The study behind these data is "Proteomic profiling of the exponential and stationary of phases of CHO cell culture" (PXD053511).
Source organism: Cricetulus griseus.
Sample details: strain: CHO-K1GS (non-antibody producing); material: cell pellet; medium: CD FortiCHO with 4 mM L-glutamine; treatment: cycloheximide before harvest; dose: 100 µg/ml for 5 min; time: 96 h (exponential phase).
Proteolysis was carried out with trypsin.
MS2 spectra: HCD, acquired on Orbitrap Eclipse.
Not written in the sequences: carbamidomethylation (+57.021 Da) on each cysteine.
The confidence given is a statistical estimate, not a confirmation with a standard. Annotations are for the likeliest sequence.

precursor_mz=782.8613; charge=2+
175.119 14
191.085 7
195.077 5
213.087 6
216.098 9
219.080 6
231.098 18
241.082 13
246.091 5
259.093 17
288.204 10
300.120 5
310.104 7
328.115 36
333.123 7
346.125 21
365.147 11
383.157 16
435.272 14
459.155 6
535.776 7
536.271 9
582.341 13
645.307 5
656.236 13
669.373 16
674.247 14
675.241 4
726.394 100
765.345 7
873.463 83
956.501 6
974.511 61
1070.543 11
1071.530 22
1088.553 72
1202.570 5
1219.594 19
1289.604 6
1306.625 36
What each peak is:
y6	726.394
y7	873.463
y9	1088.553
y8	974.511
y11	1306.625
b3-H2O	328.115
y9-NH3	1071.530
b3	346.125
y10	1219.594
a2	231.098
b2	259.093
y5	669.373
b6-H2O	674.247
y1	175.119
y3	435.272
b2-H2O	241.082
y4	582.341
y9-H2O	1070.543
y2	288.204
int NT	216.098
y9-NH3++	536.271
y9-H2O++	535.776
int SMN	333.123
int SM-CO	191.085
y8-H2O	956.501
int SM	219.080
y11-NH3	1289.604
b4-H2O	459.155
y11-NH3++	645.307
int MN	246.091
y10-NH3	1202.570
Match: EESMNTFGSFFLR 0.99
Mods: none | Elemental formula: C70H101N17O22S | Monoisotopic mass: 1563.7028 Da | Explained intensity: 90% | Cleavages seen: 11 of 12 | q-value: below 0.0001 | Protein match: Leucine-rich PPR motif-containing protein, mitochondrial (Lrpprc, G3GV47) | Taxon: Cricetulus griseus